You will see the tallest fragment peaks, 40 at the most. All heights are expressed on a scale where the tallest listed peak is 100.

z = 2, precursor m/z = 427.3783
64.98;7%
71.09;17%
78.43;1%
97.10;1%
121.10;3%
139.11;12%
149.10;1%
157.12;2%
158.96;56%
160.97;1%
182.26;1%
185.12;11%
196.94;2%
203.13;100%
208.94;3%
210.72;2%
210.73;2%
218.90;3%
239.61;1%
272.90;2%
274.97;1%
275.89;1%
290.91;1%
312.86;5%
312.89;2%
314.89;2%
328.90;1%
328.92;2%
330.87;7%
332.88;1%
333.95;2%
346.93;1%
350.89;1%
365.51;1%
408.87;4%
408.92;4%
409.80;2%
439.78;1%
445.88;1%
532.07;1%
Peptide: no reliable match

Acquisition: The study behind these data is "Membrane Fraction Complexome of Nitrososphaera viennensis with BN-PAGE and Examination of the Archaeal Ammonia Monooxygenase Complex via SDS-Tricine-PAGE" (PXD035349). Organism: Nitrososphaera viennensis EN76. Membrane fractions were isolated by ultracentrifugation, solubilised with DDM and separated by 3-12% BN-PAGE or 15% SDS-Tricine-PAGE. Gel bands were reduced, alkylated and digested with trypsin, chymotrypsin or GluC, then desalted on C18 StageTips. Analysis by nanoLC-MS/MS on a Q Exactive HF-X with HCD. Recorded for this sample: strain: EN76; material: membrane fraction; medium: freshwater medium with ammonium chloride and pyruvate; setting: continuous bioreactor culture; extract: n-dodecyl-beta-D-maltoside solubilised membrane proteins, gel bands. Digest: trypsin. Fragment m/z values are singly charged equivalents where a charge could be assigned, and as recorded otherwise.